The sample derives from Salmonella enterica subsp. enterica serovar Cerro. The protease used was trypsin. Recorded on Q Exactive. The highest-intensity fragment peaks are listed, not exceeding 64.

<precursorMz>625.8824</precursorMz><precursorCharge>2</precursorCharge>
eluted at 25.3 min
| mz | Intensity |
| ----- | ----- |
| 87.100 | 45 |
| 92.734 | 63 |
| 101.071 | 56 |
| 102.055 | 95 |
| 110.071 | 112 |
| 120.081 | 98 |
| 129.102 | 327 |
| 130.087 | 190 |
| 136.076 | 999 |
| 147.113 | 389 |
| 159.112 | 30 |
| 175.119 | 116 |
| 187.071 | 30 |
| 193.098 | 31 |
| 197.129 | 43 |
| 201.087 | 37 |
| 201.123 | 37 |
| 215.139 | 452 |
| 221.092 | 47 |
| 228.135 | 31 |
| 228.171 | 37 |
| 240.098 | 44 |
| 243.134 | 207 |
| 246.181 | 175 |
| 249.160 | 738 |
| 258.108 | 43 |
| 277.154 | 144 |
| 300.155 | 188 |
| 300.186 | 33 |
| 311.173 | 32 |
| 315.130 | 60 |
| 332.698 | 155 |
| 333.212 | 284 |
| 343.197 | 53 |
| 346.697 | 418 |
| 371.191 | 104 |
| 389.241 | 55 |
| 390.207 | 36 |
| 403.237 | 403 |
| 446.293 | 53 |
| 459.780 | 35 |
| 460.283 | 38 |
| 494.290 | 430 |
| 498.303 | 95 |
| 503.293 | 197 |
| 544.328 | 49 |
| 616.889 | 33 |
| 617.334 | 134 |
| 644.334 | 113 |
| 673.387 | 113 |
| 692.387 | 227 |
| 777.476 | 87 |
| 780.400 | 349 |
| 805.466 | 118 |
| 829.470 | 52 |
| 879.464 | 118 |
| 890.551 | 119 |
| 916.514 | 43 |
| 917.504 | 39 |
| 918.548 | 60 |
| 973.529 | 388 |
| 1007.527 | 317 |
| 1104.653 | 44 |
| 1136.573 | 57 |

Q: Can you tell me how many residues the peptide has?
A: Peptide length = 11 residues.

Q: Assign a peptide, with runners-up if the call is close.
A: IRIDGHLISVK, probability 0.98

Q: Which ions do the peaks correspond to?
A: b9-H2O++ (494.290); b6++ (346.697); b7++ (403.237); y1 (147.113); y1-H2O (129.102); y3 (333.212); b6 (692.387); b9++ (503.293); y1-NH3 (130.087); y2 (246.181); a8 (890.551); b7 (805.466); Imm-H (110.071); b4 (498.303); a7 (777.476); b8 (918.548); y4 (446.293); b10 (1104.653); b8++ isotope (460.283); y2-H2O (228.171); b8++ (459.780)

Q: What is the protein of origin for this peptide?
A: Ribosomal large subunit pseudouridine synthase B (rluB, Q8ZP51, Salmonella typhimurium), residues 50 to 60; number of other genes with the same peptide: 4.

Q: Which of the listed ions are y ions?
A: y1, y2, y3 and y4.

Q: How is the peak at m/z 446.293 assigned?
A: m/z: 446.293 | Ion: y4 | Description: the last 4 residues (ISVK), charge 1+